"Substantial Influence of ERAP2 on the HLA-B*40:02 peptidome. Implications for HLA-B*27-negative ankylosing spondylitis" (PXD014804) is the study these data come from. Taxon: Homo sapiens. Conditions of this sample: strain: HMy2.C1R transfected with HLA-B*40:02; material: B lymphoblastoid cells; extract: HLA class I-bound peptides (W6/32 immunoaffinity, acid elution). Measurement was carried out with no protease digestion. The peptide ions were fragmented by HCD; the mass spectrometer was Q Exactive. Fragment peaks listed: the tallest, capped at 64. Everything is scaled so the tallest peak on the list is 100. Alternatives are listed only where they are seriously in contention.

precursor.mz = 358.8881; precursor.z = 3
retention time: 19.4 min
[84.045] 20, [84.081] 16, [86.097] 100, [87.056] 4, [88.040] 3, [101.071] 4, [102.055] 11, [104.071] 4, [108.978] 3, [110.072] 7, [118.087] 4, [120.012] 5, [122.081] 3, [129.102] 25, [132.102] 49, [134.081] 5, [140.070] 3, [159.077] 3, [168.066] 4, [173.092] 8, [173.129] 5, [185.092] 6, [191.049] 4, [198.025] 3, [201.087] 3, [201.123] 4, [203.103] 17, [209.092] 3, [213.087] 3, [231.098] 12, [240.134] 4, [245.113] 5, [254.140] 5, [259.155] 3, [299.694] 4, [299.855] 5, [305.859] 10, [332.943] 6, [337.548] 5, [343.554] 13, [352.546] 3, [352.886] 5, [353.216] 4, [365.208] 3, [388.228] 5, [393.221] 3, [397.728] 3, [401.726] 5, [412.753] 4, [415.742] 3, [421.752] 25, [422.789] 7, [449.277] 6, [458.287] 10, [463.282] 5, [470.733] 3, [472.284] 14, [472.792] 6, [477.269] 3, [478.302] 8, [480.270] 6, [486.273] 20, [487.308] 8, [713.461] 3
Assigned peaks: Imm-E-H2O at 84.045; Imm-K-NH3 at 84.081; Imm-L/I at 86.097; Imm-Q at 101.071; Imm-E at 102.055; y1 at 132.102; internal SI-CO at 173.129; internal SI at 201.123; a2 at 203.103; b2-H2O at 213.087; b2 at 231.098; prec-H2O+++ at 352.886; prec-NH3+++ at 353.216; b7++ at 415.742; y7++ at 422.789; b8-H2O++ at 463.282; b8++ at 472.284; y8-H2O++ at 478.302; y8++ at 487.308
Ranked matches: {"TEKKQKSIL": "95%"}
Modified residues: none | Molecular formula: C47H87N13O15 | Bonds covered: 4 of 8 | From protein: Proteasome subunit alpha type-2 (PSMA2, P25787) | Organism: Homo sapiens | Order not fixed by the main ion series: K3-S7